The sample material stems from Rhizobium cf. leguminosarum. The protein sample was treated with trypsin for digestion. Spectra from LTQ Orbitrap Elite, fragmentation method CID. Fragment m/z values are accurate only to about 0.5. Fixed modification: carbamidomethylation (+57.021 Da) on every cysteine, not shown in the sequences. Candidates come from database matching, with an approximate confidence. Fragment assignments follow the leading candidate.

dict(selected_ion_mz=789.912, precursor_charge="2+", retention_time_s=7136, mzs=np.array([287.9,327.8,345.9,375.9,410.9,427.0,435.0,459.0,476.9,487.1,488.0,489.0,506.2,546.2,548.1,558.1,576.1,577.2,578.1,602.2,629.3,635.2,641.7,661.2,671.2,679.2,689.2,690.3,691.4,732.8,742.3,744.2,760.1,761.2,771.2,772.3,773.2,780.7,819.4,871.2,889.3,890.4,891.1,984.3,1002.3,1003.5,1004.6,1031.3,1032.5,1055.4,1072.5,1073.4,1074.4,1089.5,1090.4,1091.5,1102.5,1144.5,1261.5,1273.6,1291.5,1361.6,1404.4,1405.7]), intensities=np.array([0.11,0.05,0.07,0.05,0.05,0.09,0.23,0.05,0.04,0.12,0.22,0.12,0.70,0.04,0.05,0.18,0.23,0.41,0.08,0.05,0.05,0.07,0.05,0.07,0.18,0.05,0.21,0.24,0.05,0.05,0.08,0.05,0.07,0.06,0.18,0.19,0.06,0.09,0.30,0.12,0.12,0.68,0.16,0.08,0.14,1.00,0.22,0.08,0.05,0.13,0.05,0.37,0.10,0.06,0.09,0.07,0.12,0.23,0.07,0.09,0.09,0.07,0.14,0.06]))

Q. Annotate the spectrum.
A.
435.0: y3
506.2: y4
577.2: y5
690.3: y6
819.4: y7
890.4: y8
1003.5: y9
1102.5: y10
602.2: y11++
375.9: b3
476.9: b4
576.1: b5
689.2: b6
760.1: b7
889.3: b8
1002.3: b9
1073.4: b10
1144.5: b11
1291.5: b12
459.0: b4-H2O
558.1: b5-H2O
671.2: b6-H2O
742.3: b7-H2O
871.2: b8-H2O
984.3: b9-H2O
1055.4: b10-H2O
1273.6: b12-H2O
548.1: a5
661.2: a6
780.7: parent-H2O++
578.1: y5 iso1
691.4: y6 iso1
1004.6: y9 iso1
1074.4: b10 iso1

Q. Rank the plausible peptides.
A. MDETVIAEIAAFLR (99%)

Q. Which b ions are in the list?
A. b3, b4, b5, b6, b7, b8, b9, b10, b11 and b12.

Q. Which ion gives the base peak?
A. m/z 1003.5 is labelled y9, which refers to the last 9 residues (IAEIAAFLR), charge 1+.

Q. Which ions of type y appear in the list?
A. y3, y4, y5, y6, y7, y8, y9, y10 and y11.